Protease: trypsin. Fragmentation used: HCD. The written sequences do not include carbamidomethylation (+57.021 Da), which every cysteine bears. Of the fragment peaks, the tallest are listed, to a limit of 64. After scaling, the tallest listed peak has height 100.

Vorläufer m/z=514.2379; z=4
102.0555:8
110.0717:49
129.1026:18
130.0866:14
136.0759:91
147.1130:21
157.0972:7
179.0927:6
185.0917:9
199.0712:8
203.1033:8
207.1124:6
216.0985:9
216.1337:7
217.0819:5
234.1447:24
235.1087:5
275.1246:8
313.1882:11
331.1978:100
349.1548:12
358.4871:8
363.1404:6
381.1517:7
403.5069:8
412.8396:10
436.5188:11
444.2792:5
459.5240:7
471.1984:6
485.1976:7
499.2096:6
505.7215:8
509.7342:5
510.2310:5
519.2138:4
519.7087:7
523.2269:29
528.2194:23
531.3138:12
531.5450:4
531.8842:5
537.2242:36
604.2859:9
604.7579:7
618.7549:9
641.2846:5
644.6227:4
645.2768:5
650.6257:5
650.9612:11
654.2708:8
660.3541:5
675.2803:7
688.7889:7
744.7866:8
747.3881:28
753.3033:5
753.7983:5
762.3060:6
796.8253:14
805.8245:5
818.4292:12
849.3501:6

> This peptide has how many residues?
18 amino acid residues.

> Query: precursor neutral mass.
First m/z − 1.00728, then × 4: 2052.922 Da.

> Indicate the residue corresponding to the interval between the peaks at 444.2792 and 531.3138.
The difference is 87.0346, which corresponds to serine (S), residue mass 87.0320.

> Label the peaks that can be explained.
{"147.11": "y1", "234.14": "y2", "331.20": "y3", "444.28": "y4", "531.31": "y5", "660.35": "y6", "747.39": "y7", "818.43": "y8", "604.29": "y16+++", "381.15": "b3", "849.35": "b7", "537.22": "b9++", "358.49": "b9+++", "618.75": "b10++", "412.84": "b10+++", "654.27": "b11++", "436.52": "b11+++", "762.31": "b13++", "805.82": "b14++", "129.10": "y1-H2O", "130.09": "y1-NH3", "216.13": "y2-H2O", "313.19": "y3-H2O", "157.10": "y3-H2O++", "363.14": "b3-H2O", "528.22": "b9-H2O++", "688.79": "b12-H2O++", "753.30": "b13-H2O++", "753.80": "b13-NH3++", "796.83": "b14-H2O++", "216.10": "a2", "509.73": "precursor-H2O++++", "185.09": "internal PS", "199.07": "internal SE-H2O", "207.11": "internal YA-CO", "217.08": "internal SE", "235.11": "internal YA", "275.12": "internal HH", "102.06": "Imm-E", "110.07": "Imm-H", "136.08": "Imm-Y"}

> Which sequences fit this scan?
NEHHHGHSHYASESLPSK
Confidence in the match: firm
Competing matches: n/a

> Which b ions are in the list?
b3, b7, b9, b10, b11, b13 and b14.

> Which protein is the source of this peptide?
Metal cation symporter ZIP14 (SLC39A14, Q15043), residues 249 to 266.

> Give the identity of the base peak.
mz=331.1978; ion=y3; description=the last 3 residues (PSK), charge 1+

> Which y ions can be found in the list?
y1, y2, y3, y4, y5, y6, y7, y8 and y16.